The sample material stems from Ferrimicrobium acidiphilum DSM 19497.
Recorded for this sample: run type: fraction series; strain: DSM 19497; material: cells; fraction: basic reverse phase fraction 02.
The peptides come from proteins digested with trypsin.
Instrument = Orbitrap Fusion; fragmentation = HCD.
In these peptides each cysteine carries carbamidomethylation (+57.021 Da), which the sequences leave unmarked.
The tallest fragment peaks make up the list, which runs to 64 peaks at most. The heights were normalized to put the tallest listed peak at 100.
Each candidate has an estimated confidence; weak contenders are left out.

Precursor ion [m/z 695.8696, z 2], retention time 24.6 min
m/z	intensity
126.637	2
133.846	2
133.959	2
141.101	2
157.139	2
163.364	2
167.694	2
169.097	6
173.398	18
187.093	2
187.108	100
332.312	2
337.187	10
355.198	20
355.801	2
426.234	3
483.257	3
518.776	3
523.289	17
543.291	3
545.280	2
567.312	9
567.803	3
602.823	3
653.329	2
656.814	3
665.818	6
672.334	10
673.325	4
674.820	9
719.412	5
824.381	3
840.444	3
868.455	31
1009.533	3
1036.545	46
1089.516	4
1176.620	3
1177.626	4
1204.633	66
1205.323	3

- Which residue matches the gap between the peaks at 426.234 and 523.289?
  Observed 97.055, residue mass 97.053, matched to proline (P).

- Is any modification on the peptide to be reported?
  The answer is no.

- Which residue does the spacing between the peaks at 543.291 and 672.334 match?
  Between the peaks lies a gap of 129.043, matching glutamate (E), for which the residue mass is 129.043.

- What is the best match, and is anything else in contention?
  SKAGQAEPVPAPAPA (confident, 99%)

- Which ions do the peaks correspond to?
  y2-H2O at 169.10; y2 at 187.11; y4-H2O at 337.19; y4 at 355.20; y5 at 426.23; b10 2+ at 483.26; b11 2+ at 518.78; y6 at 523.29; b6 at 543.29; b13 2+ at 602.82; b7 at 672.33; y8 at 719.41; b9 at 868.46; b11 at 1036.55; b13 at 1204.63